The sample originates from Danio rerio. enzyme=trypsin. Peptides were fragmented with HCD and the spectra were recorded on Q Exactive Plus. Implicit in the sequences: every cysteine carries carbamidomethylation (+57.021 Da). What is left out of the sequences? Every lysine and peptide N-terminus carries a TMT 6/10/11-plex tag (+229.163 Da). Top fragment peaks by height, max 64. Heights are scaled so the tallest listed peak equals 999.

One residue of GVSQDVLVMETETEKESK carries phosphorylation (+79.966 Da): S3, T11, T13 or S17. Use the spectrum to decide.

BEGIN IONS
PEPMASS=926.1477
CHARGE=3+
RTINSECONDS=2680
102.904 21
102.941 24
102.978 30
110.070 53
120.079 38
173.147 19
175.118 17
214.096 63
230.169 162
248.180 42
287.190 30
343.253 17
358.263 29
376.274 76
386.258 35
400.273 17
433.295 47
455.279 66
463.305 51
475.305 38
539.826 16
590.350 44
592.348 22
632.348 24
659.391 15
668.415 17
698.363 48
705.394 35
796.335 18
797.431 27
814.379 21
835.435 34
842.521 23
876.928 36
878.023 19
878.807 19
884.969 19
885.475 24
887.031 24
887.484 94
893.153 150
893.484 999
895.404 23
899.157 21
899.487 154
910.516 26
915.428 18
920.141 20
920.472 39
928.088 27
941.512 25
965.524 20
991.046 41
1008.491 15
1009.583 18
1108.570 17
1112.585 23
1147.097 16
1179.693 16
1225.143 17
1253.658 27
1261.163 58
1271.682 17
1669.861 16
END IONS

S3 carries the modification: GVS(ph)QDVLVMETETEKESK. When tested against y(8)^2+ at 705.394, y(10)^2+ at 835.435 and y(13)^2+ at 991.046, the placement at S3 holds and the placement at T11 does not. S3, not T13, is consistent with y(6)^2+ at 590.350, y(8)^2+ at 705.394 and y(13)^2+ at 991.046. Ion(s) y(2) at 463.305, y(6)^2+ at 590.350 and y(13)^2+ at 991.046: match for S3, no match for S17.

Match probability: 99%
Peak labels:
prec-H3PO4^3+	893.484
tag ion	230.169
y(1)	376.274
b(3)-H3PO4	455.279
y(2)	463.305
b(5)-H3PO4	698.363
y(6)^2+	590.350
y(13)^2+	991.046
prec-NH3^3+	920.472
y(4)^2+	475.305
b(2)	386.258
y(8)^2+	705.394
y(10)^2+	835.435
b(1)	287.190
a(2)	358.263
b(6)-H3PO4	797.431
b(7)-H3PO4	910.516
y(12)^2+	941.512
y(11)^2+ M+1	885.475
y(15)^2+	1112.585
b(6)	895.404
y(3)	592.348
prec-H2O^3+	920.141
y(11)^2+	884.969
b(5)	796.335
b(8)-H3PO4	1009.583
b(16)-H3PO4^2+	1108.570
y(5)^2+	539.826
y(6)	1179.693
y(10)	1669.861
y(16)-H3PO4^2+	1147.097
b(7)	1008.491